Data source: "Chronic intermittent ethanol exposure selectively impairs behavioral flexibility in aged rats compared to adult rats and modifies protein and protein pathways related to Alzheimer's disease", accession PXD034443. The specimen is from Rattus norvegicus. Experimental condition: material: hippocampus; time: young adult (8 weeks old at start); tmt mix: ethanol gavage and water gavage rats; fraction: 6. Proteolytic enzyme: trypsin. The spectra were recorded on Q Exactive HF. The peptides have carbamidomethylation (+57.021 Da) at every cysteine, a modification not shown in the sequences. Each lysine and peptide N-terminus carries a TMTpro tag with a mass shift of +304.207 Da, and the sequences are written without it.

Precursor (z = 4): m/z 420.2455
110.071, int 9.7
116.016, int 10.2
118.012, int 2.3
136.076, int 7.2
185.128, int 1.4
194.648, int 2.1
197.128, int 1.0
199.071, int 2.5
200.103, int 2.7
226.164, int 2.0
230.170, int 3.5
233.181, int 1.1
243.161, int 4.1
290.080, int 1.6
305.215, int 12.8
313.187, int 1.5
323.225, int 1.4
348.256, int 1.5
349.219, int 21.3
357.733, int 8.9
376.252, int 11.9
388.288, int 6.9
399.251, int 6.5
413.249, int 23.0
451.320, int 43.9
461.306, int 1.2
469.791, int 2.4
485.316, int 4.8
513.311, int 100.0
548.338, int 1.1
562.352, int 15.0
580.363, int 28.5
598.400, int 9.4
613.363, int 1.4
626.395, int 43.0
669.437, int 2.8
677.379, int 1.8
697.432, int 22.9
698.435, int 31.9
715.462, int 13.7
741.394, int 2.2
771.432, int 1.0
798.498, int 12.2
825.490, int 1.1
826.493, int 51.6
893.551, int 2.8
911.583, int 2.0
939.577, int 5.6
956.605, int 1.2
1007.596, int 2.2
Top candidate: AHIAQLCEK
Confidence: almost certain
Other candidates: none
Modified residues: only the fixed ones; Molecular formula: C61[13C]14H126N16[15N]4O20S; Theoretical neutral mass: 1676.9529 Da; Explained intensity: 66%; Cleavages seen: 8 of 8; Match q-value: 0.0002; Protein match: Clathrin heavy chain 1 (Cltc, P11442); Residues: 611-619; Taxon: Rattus norvegicus
Peak assignments:
mz,ion
110.071,imm. H
185.128,int(IA)
200.103,int(AQ)
226.164,y1++
290.080,int(CE)
305.215,tag ion
313.187,int(IAQ)
348.256,a1
349.219,b4++
376.252,b1
413.249,b5++
451.320,y1
469.791,b6++
485.316,a2
513.311,b2
562.352,y2-H2O
580.363,y2
598.400,a3
626.395,b3
669.437,a4
697.432,b4
825.490,b5